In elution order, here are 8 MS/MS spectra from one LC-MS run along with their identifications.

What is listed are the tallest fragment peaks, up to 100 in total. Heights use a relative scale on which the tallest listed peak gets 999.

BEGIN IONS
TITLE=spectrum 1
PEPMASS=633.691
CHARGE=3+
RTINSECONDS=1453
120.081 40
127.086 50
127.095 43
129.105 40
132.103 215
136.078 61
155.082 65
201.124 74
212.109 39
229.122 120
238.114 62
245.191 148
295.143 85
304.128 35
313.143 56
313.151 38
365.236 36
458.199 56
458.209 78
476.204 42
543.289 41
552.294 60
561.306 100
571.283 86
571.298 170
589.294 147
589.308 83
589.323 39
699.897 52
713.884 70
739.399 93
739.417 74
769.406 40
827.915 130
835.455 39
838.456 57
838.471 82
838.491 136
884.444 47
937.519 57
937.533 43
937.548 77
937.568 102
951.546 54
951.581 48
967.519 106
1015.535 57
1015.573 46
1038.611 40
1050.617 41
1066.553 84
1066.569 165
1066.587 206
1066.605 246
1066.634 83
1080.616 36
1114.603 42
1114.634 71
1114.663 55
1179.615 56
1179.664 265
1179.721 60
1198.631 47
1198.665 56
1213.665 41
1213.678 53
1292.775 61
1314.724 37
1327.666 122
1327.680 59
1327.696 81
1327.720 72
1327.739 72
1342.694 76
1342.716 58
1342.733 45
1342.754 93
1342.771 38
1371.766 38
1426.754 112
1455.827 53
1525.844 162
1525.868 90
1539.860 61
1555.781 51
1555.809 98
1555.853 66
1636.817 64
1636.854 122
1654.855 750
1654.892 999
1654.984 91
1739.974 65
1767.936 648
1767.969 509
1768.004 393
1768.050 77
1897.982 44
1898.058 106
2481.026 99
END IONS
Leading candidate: GPGTYIPRKEVEVVEII
Confidence: high
Species: Homo sapiens
Precursor neutral mass: 1898.051 Da
Residues the ladder does not order: G1-P2, G3-T4, Y5-I6, P7-V11
Fragment matches: b15 at 1654.892, b16 at 1767.969, y1 at 132.103, b14 at 1525.844, b6 at 589.294, b15-H2O at 1636.854, b13 at 1426.754, a6 at 561.306, b6-H2O at 571.283, b4-H2O at 295.143, b12 at 1327.696, int. PRKEVE at 739.417, b13 2+ at 713.884, b2 at 155.082, a16 at 1739.974, y11-H2O at 1292.775, immonium Y at 136.078, b5-H2O at 458.199, b11 at 1198.665, a2 at 127.086, b4 at 313.151

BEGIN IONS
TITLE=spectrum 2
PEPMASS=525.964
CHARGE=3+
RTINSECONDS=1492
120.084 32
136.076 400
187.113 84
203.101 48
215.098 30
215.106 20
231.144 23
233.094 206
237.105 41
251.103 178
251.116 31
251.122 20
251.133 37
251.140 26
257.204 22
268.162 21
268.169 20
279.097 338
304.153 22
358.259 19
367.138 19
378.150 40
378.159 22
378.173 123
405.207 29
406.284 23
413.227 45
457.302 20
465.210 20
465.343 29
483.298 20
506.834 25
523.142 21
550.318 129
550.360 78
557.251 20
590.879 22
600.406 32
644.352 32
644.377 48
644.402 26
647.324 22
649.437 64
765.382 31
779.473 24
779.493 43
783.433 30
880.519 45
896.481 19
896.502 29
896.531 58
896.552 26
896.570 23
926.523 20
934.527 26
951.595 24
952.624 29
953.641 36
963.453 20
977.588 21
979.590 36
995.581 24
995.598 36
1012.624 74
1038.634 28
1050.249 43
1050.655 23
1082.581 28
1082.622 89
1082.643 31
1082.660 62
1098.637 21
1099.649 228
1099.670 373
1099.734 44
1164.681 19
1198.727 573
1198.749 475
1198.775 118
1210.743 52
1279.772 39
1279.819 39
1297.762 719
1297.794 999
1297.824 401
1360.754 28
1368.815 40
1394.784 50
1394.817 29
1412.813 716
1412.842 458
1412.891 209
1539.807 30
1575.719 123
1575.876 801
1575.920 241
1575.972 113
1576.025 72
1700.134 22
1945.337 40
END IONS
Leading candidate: YDVVSVLRIARTPS
Confidence: high
Species: Homo sapiens
Precursor neutral mass: 1574.870 Da
Residues the ladder does not order: V6-R8, I9-R11, P13-S14
Fragment matches: y12 at 1297.794, precursor at 1575.876, y13 at 1412.813, y11 at 1198.727, immonium Y at 136.076, b2 at 279.097, y10 at 1099.649, a2 at 251.103, b10-NH3 2+ at 550.318, y10-NH3 at 1082.622, y9 at 1012.624, y8-NH3 at 896.531, y2 at 203.101, y6 at 644.377, y12-H2O at 1279.772, y9-NH3 at 995.598, y7-NH3 at 783.433, y13-H2O at 1394.817, y3 at 304.153, b3 at 378.159, b10-H2O at 1098.637

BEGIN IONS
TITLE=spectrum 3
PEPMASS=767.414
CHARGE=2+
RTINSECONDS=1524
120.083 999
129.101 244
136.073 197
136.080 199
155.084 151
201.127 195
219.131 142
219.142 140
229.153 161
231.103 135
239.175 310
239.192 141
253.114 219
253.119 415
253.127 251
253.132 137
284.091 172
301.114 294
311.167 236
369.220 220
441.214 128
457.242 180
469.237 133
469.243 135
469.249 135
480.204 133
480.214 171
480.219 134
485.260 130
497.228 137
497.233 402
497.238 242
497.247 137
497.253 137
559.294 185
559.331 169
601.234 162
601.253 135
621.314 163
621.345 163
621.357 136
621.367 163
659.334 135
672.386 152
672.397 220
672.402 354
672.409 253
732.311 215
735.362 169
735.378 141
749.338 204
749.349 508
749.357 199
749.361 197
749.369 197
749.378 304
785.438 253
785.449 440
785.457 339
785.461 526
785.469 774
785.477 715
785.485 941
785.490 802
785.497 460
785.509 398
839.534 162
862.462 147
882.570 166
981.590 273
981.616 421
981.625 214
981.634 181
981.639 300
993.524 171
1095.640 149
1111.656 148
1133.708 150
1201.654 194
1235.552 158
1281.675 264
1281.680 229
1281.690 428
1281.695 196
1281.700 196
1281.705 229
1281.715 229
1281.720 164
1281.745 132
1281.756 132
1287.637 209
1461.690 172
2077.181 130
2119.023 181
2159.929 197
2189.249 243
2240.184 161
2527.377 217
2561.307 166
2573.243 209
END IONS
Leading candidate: KTTVELLPVNGEFS
Confidence: fairly high
Species: Homo sapiens
Precursor neutral mass: 1532.813 Da
Residues the ladder does not order: K1-L6, P8-V9, G11-E12, F13-S14
Fragment matches: immonium F at 120.083, b7 at 785.477, y7 at 749.349, y2 at 253.119, b9 at 981.590, b12 at 1281.705, b6 at 672.397, y7-NH3 at 732.311, y12-NH3 at 1287.637, b10 at 1095.640

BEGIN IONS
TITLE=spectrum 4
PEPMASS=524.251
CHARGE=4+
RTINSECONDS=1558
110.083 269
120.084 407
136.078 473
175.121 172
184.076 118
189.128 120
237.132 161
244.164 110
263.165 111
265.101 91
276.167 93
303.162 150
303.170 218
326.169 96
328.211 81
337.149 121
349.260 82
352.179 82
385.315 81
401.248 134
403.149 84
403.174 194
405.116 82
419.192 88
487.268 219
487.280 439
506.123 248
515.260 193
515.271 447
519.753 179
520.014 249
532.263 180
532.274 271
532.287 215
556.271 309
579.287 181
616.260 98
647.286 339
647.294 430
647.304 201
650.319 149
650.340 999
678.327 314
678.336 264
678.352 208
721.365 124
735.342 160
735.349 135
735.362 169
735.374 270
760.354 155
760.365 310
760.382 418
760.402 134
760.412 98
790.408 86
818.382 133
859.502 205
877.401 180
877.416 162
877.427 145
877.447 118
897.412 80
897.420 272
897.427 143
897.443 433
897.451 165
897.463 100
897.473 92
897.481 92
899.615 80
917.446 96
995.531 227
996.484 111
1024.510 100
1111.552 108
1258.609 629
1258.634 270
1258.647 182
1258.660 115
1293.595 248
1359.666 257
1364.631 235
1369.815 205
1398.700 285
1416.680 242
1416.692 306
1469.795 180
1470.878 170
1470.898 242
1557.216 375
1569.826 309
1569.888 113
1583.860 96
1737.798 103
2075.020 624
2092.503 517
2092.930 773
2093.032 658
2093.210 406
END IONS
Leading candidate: GPRGFYGTFDVHLDLEDR
Confidence: high
Species: Homo sapiens
Precursor neutral mass: 2092.975 Da
Residues the ladder does not order: G1-F5, D10-V11, E16-D17
Fragment matches: a6 at 650.340, y10 at 1258.609, immonium Y at 136.078, b5 at 515.271, a5 at 487.280, y7 at 897.443, y6 at 760.382, y9 2+ at 556.271, y4 at 532.274, b6 at 678.336, y11 at 1359.666, y12 at 1416.680, y5 at 647.304, precursor-H2O 4+ at 519.753, y1 at 175.121, b7 at 735.362, b8-H2O at 818.382, y9 at 1111.552, y3 at 419.192

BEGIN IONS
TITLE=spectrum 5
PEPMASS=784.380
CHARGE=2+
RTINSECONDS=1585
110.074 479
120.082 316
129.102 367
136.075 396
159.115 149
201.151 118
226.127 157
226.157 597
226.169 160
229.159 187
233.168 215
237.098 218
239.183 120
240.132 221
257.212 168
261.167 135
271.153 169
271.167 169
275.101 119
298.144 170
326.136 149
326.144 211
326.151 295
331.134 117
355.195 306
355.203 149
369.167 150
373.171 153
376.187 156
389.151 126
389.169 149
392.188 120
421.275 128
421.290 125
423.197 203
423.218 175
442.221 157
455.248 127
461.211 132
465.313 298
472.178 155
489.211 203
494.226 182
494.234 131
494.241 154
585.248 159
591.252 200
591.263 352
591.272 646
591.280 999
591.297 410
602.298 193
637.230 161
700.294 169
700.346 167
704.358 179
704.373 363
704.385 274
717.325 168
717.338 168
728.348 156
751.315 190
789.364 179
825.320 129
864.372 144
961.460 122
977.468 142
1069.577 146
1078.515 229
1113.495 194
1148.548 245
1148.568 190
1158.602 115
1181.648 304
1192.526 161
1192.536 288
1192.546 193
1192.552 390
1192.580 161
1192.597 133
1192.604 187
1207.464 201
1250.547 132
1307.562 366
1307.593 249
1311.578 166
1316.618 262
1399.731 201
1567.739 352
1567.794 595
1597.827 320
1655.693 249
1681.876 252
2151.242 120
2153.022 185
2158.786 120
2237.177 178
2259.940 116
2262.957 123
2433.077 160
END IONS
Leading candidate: IFDPNNYLPKESM
Confidence: fairly high
Species: Homo sapiens
Precursor neutral mass: 1566.745 Da
Residues the ladder does not order: I1-F2, P4-Y7, K10-M13
Fragment matches: y5 at 591.280, immonium Y at 136.075, precursor at 1567.739, immonium F at 120.082, y11 at 1307.593, a2 at 233.168, y4 at 494.226, y6 at 704.358, y10 at 1192.580, b3 at 376.187, b7 at 864.372, b8 at 977.468

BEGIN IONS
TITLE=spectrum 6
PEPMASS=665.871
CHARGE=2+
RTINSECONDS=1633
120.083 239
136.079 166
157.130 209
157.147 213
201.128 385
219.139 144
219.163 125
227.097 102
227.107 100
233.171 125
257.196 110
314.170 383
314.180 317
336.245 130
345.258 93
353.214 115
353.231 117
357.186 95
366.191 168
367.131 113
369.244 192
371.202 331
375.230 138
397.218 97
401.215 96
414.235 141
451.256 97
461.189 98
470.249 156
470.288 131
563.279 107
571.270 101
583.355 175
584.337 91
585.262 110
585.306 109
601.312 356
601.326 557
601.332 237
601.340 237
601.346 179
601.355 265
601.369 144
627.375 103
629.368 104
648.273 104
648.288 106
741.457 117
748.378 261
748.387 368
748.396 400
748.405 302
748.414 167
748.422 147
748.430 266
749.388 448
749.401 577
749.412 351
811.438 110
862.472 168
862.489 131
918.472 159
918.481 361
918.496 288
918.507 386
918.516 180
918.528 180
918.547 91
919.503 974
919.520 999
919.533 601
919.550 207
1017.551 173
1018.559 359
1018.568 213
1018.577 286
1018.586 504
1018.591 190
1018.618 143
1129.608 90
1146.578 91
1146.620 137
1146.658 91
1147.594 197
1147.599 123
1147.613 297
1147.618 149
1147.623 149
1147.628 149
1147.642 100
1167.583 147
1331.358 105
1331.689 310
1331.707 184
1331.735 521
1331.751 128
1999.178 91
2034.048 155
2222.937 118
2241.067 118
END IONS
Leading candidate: AIEVGIFPERIS
Confidence: fairly high
Species: Homo sapiens
Precursor neutral mass: 1329.727 Da
Residues the ladder does not order: A1-I2, G5-I6, P8-E9, R10-S12
Fragment matches: y6 at 748.396, y8 at 918.507, b3 at 314.170, immonium F at 120.083, y5 at 601.332, b6 at 583.355, y6-NH3 2+ at 366.191, y3 at 375.230, y10 at 1146.620, y10-NH3 at 1129.608

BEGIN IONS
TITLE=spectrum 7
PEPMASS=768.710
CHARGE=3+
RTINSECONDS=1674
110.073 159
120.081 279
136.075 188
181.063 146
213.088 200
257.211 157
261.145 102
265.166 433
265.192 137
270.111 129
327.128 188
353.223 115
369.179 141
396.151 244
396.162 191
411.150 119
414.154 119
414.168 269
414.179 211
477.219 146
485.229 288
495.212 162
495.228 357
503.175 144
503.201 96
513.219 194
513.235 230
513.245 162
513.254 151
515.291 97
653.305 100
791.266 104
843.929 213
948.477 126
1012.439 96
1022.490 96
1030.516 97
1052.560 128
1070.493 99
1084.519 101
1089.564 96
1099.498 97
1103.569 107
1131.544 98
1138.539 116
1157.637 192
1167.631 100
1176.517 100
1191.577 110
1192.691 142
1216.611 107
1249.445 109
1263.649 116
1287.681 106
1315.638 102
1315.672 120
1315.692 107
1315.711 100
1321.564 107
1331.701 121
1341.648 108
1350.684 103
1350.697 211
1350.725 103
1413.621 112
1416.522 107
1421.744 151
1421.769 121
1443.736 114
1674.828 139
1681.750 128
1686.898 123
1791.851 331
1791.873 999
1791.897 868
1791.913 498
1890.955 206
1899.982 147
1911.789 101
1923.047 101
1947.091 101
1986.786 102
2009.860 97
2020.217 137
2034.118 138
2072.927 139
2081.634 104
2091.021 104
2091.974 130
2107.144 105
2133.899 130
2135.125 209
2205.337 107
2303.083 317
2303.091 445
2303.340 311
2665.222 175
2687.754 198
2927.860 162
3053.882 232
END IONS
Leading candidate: DPGGSVPSGEASAAFERLVKENS
Confidence: fairly high
Species: Homo sapiens
Precursor neutral mass: 2303.108 Da
Residues the ladder does not order: D1-P2, P7-E10, A13-S23
Fragment matches: y17 at 1791.897, immonium F at 120.081, b5 at 414.168, b5-H2O at 396.151, b6 at 513.235, y12 at 1350.697, y18 at 1890.955, b2 at 213.088, b4 at 327.128, b6-H2O at 495.212, y13 at 1421.744, b3 at 270.111, y11 at 1263.649, y9-H2O at 1103.569

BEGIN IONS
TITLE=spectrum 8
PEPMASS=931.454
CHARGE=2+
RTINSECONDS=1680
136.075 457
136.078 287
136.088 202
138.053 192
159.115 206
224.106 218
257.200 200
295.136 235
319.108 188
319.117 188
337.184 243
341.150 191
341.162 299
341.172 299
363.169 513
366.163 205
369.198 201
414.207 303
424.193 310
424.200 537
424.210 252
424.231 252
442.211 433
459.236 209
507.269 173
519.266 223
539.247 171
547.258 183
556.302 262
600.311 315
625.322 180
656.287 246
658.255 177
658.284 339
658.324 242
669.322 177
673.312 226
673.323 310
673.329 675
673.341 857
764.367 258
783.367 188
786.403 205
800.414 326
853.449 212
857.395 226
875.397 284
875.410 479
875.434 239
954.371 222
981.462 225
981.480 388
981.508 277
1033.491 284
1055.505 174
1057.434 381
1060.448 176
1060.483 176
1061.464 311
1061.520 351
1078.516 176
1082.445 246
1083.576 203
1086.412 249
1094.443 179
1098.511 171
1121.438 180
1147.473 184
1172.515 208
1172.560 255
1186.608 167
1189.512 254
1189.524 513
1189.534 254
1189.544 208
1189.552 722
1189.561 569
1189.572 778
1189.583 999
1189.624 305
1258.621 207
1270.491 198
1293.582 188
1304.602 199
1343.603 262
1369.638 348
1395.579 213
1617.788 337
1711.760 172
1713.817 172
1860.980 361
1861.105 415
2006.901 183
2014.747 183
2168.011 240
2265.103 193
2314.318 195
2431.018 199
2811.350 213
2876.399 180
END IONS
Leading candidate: (pyro)-QPGPPSEKAWQPGWTVN
Confidence: fairly high
Species: Homo sapiens
Precursor neutral mass: 1860.893 Da
Residues the ladder does not order: Q1-P4, P5-S6, K8-A9, P12-G13, W14-N17
Fragment matches: y6 at 673.329, b11 at 1189.561, b4 at 363.169, b5-H2O at 442.211, b10 at 1061.520, b7-H2O at 658.284, y11 2+ at 658.324, b9 at 875.434, y4 at 519.266, b11-NH3 at 1172.515, y7-H2O at 783.367, b6 at 547.258, y10 at 1186.608

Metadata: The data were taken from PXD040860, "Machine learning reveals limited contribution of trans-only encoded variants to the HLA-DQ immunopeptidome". Sample origin: Homo sapiens. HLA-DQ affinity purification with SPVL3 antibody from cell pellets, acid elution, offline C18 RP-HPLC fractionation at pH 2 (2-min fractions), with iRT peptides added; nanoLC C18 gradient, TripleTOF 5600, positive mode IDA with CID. Sample conditions: run type: fraction series; strain: IHW09072; material: HLA-homozygous B lymphoblastoid cells; medium: RPMI with 15% fetal bovine serum and sodium pyruvate; extract: HLA-DQ-bound peptides (SPVL3 antibody affinity eluate); fraction: RP-HPLC fraction 23. The peptides were measured without protease digestion. What were the spectra measured on? TripleTOF 5600.